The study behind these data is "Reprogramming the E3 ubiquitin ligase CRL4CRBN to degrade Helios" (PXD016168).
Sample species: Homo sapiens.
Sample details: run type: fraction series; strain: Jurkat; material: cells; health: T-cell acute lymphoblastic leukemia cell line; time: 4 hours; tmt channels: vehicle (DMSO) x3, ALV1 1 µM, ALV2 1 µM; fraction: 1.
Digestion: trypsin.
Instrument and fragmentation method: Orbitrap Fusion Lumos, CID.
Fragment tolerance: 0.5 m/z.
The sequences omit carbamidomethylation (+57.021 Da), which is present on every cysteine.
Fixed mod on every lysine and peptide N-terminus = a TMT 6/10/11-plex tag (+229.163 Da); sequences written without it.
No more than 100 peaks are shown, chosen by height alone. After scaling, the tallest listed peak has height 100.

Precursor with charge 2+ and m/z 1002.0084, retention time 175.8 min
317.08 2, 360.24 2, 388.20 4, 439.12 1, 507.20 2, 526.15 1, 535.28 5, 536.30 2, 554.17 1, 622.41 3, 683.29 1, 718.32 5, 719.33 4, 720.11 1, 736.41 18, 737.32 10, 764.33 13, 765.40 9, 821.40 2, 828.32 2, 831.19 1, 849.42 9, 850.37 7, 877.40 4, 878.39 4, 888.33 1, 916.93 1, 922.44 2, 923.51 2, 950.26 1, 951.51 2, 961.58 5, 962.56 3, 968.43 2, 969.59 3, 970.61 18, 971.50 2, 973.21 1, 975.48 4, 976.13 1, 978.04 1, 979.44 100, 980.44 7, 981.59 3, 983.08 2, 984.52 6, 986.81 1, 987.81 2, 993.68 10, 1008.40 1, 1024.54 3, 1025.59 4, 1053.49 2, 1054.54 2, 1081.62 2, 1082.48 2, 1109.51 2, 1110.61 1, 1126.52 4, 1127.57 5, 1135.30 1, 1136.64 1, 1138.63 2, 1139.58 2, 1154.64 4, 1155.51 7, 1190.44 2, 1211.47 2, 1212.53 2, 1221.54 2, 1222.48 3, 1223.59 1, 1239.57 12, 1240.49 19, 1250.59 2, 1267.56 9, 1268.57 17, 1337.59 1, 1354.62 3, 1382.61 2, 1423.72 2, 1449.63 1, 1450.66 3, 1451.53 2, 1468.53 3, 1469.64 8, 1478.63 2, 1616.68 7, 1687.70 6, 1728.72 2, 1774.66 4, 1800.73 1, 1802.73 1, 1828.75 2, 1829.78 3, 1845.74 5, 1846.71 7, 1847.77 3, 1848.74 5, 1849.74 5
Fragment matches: 736.41 y6+, 979.44 y9+, 1126.52 y10+, 1239.57 y11+, 1468.53 y13+, 388.20 b2+, 535.28 b3+, 764.33 b5+, 877.40 b6+, 1024.54 b7+, 1138.63 b9+, 1267.56 b10+, 718.32 y6-H2O+, 961.58 y9-H2O+, 1222.48 y11-NH3+, 1450.66 y13-H2O+, 849.42 a6+, 993.68 parent-NH3++, 536.30 b3+ M+1, 737.32 y6+ M+1, 765.40 b5+ M+1, 962.56 y9-H2O+ M+1, 980.44 y9+ M+1, 1223.59 y11-NH3+ M+1, 1451.53 y13-H2O+ M+1
Likeliest peptide: SAFS[+27.9949]NLFGGEPLSYTR
How sure: moderate
Other possibilities: SAFSNLFGGEPLS[+27.9949]YTR [very low]
Positional isomers that this scan does not fully resolve.
Observed mass: 2002.002 Da